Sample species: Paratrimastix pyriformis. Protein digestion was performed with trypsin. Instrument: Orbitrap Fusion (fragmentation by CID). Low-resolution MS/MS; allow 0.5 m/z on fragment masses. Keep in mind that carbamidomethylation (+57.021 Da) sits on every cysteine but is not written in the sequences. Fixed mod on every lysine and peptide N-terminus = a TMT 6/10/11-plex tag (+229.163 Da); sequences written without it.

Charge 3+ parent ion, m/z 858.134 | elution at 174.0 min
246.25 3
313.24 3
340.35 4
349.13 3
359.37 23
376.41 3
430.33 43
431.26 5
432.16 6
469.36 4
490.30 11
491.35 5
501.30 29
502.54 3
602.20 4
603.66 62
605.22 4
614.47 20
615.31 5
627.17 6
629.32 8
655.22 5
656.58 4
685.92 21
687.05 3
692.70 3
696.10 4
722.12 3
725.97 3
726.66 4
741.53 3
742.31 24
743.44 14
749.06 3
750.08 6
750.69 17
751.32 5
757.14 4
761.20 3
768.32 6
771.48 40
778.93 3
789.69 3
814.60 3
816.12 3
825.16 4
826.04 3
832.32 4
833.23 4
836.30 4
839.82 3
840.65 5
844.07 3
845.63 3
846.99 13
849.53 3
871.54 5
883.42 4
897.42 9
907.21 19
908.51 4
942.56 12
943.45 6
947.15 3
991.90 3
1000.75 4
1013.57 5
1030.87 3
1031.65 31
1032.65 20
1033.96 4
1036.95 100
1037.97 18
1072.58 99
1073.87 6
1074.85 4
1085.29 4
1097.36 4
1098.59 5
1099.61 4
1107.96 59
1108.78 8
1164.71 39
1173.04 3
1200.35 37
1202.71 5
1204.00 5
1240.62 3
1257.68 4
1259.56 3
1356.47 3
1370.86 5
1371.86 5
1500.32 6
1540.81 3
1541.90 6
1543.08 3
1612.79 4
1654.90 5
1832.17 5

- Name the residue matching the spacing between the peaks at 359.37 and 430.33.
  The peaks are 70.96 apart, matching alanine (A) with residue mass 71.04.

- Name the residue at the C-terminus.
  Arginine (R)

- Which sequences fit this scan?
    FLLPGGGCPEIEMSLQLAALAR	confident

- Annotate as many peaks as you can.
  246.25 is y2, 359.37 is y3, 430.33 is y4, 431.26 is y4 13C, 490.30 is b2, 491.35 is b2 13C, 501.30 is y5, 603.66 is b3, 614.47 is y6, 615.31 is y6 13C, 685.92 is b11^2, 742.31 is y7, 743.44 is y7 13C, 750.69 is b12^2, 771.48 is y14^2, 814.60 is b6, 816.12 is b13^2, 871.54 is b7, 907.21 is b15-H2O^2, 908.51 is y17^2, 942.56 is y9, 943.45 is y9 13C, 1013.57 is b8-H2O, 1031.65 is b8, 1032.65 is b8 13C, 1036.95 is b17^2, 1107.96 is b19^2, 1202.71 is y11, 1257.68 is b10, 1370.86 is b11, 1371.86 is b11 13C, 1541.90 is y14, 1543.08 is y14 13C

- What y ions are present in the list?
  y2, y3, y4, y5, y6, y7, y9, y11, y14 and y17.